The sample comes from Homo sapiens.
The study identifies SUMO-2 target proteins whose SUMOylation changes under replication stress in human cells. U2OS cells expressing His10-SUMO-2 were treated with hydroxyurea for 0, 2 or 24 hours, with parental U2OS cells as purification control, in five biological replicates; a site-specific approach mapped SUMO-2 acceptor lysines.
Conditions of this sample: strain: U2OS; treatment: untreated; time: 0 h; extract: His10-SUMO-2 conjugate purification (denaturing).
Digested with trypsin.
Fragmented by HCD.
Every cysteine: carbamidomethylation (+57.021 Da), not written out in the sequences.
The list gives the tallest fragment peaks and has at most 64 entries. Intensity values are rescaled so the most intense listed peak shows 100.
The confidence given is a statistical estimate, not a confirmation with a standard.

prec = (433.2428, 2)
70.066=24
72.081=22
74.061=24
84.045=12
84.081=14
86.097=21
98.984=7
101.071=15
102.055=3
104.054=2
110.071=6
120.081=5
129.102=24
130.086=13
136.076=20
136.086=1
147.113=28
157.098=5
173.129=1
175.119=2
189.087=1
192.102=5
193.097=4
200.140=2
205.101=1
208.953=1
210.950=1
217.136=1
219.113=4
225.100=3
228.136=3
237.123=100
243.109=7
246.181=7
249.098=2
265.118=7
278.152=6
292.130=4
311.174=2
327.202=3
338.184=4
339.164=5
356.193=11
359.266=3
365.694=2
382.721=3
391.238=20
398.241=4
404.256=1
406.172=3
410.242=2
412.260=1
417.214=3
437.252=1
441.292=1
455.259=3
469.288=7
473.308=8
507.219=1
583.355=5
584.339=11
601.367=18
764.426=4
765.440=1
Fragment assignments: 72.081 immonium V; 74.061 a1; 84.045 immonium Q-NH3; 84.081 immonium K-NH3; 86.097 immonium L/I; 101.071 immonium Q; 129.102 y1-H2O; 130.086 y1-NH3; 136.076 immonium Y; 147.113 y1; 200.140 internal NL-CO; 228.136 internal NL; 237.123 a2; 243.109 internal QN; 246.181 y2; 265.118 b2; 292.130 internal YQ; 327.202 internal NLV; 356.193 internal QNL; 359.266 y3; 382.721 y6^2; 406.172 internal YQN; 455.259 internal QNLV; 473.308 y4; 507.219 b4; 584.339 y5-NH3; 601.367 y5; 764.426 y6
Best match: TYQNLVK
How sure: 0.99
Molecular formula: C39H64N10O12
Theoretical neutral mass: 864.4705 Da
Error: +0.6 ppm
Bonds covered: 6 of 6
Protein: PH-interacting protein (PHIP, Q8WWQ0)
Location: 59-65
Measured neutral mass: 864.471 Da